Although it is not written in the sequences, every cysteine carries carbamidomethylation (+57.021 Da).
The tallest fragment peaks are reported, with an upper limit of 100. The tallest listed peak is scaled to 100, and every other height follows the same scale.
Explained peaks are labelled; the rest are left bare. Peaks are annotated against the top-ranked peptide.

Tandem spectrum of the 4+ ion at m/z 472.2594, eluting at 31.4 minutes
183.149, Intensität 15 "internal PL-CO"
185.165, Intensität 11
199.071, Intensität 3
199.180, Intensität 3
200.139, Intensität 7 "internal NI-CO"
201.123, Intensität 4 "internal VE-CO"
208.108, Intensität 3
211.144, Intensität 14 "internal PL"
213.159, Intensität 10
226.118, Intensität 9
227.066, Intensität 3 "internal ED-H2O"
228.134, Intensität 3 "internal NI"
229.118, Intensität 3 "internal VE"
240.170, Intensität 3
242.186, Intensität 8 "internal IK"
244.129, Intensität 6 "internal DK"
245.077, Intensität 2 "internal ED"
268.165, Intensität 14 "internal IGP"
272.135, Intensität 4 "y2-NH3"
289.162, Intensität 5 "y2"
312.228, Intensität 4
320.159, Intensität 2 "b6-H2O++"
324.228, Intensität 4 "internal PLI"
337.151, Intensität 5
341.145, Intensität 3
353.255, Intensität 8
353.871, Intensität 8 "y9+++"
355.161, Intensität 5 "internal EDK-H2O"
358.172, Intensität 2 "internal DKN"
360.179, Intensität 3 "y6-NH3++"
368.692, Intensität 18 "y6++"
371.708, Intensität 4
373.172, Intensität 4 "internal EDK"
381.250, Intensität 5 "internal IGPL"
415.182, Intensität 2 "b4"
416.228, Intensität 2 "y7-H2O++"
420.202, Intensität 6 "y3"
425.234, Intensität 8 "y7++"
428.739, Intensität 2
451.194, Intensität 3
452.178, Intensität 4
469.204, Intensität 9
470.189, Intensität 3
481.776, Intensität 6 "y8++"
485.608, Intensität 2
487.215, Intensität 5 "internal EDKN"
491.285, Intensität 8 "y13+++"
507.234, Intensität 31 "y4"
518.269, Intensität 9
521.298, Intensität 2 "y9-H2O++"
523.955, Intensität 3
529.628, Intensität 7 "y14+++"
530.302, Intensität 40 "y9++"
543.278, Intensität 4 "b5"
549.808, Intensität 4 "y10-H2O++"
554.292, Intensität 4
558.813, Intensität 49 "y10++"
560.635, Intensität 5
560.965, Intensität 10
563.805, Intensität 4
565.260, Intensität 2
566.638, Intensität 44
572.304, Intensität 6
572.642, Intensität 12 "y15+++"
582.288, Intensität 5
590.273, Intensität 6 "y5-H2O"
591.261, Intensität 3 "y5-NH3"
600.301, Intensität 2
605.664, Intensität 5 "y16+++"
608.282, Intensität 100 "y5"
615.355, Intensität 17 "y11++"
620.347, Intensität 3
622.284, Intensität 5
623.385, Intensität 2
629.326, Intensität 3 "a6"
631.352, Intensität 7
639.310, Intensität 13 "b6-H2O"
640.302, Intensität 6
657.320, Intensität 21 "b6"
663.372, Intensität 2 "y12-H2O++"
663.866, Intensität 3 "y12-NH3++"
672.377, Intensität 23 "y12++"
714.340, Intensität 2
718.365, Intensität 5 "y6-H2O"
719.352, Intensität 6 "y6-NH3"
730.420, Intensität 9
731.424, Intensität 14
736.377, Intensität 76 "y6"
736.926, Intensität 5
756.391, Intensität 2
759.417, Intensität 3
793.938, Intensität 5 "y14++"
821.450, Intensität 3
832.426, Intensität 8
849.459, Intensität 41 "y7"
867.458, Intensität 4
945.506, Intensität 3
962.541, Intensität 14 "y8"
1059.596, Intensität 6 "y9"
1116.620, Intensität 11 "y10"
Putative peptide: AVEDKNIGPLIKTSMNR
Est. probability: 99%
Chemical formula: C80H140N24O26S; Precursor mass error: -0.3 ppm; Share of listed intensity explained: 72%; Backbone bonds with an ion: 15 of 16; Protein match: NADH-ubiquinone oxidoreductase 78 kDa subunit, mitochondrial (CTHT_0005960, G0RYA1); Location: 171-187; Protein's organism: Chaetomium thermophilum; Neutral mass: 1885.008 Da

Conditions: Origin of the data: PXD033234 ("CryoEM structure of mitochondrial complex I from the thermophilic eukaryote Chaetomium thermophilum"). The origin of the sample is Thermochaetoides thermophila. The sample: material: purified mitochondrial complex I. Digestion of the proteins employed trypsin. The instrument in this experiment was Orbitrap Fusion Lumos; ions were fragmented by HCD.